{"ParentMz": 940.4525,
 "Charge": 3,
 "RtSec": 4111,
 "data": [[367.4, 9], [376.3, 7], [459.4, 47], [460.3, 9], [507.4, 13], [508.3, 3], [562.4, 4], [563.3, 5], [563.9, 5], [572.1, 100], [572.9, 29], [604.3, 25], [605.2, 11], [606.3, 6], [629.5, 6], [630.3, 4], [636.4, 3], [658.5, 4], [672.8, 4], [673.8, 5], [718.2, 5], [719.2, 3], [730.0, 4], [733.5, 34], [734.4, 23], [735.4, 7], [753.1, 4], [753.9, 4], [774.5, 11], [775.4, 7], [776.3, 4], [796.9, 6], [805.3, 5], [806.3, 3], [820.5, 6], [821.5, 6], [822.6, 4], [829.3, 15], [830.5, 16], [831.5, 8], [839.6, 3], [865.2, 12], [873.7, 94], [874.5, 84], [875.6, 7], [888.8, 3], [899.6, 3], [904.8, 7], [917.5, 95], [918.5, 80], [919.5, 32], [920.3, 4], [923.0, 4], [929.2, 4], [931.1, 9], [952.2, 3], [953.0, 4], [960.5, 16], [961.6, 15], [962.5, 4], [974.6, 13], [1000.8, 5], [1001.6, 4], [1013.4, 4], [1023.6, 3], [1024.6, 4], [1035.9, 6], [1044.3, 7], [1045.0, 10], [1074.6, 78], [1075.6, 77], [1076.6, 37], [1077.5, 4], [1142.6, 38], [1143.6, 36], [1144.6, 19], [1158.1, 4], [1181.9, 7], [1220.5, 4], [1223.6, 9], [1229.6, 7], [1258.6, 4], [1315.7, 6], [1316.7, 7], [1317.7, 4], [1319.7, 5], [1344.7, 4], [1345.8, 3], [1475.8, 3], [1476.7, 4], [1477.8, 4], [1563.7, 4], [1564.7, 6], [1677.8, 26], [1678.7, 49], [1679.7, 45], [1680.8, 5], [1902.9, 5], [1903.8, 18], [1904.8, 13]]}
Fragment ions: y1+ 376.3, y2+ 507.4, y3+ 636.4, y4+ 733.5, y4++ 367.4, y5+ 820.5, y6+ 917.5, y8+ 1142.6, y8++ 572.1, y9++ 629.5, y10+ 1344.7, y11++ 753.1, y14++ 873.7, y17++ 1023.6, b5+ 774.5, b7+ 960.5, b8+ 1074.6, b11+ 1315.7, b11++ 658.5, b12+ 1475.8, b14+ 1677.8, b16+ 1902.9, y6-H2O+ 899.6, b14-H2O++ 830.5, b2+ or y6++ 459.4, y2+ isotope 508.3, b5+ isotope 775.4, y10+ isotope 1345.8, b12+ isotope 1476.7
ID: (tmt)-TQPSMVSNPGSC(cam)SDPQPSPEMK(tmt) (confidence 0.99)
PTMs: a TMT 6/10/11-plex tag on the N-terminus, carbamidomethylation on C12 and a TMT 6/10/11-plex tag on K22
Calculated mass: 2818.3341 Da
Precursor mass error: +0.5 ppm
Bonds covered: 13 of 21
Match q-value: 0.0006
Organism: Homo sapiens
Order not shown by the fragments: T1-M5, V6-S7, P9-S11, P15-Q16

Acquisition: The sample material stems from Homo sapiens. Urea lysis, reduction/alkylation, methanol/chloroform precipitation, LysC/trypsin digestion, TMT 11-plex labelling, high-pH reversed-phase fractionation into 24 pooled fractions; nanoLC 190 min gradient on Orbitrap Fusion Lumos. The sample was digested using trypsin. The spectra come from Orbitrap Fusion Lumos, and fragmentation was by CID. Expect fragment mass errors of up to 0.5 m/z.